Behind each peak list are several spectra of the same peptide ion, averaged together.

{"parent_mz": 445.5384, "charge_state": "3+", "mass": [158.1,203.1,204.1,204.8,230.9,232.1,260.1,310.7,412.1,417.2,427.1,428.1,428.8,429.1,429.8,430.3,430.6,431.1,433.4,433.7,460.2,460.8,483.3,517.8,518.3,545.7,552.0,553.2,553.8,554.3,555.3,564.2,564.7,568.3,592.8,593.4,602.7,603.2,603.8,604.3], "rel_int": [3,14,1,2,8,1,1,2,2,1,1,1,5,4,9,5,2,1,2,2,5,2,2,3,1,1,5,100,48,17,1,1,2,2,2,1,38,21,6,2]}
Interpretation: DNAAVMEGSEVGR (high, 85%) / anything else (very low, 15%)
Molecular formula: C52H87N17O22S; Matched intensity: 36%; Source protein: Phosphoribosylformylglycinamidine synthase (purL, P15254); Residues: 258-270; Protein's organism: Escherichia coli; Stretches of unproven order: D1-N2, A4-S9, E10-R13
Peaks accounted for:
ion	m/z
y4	460.2
y4++	230.9
y10++	517.8
y11++	553.2
y1-NH3	158.1

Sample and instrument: The specimen is from Escherichia coli. The peptide ions were fragmented by CID. Low-resolution MS/MS; allow 0.5 m/z on fragment masses.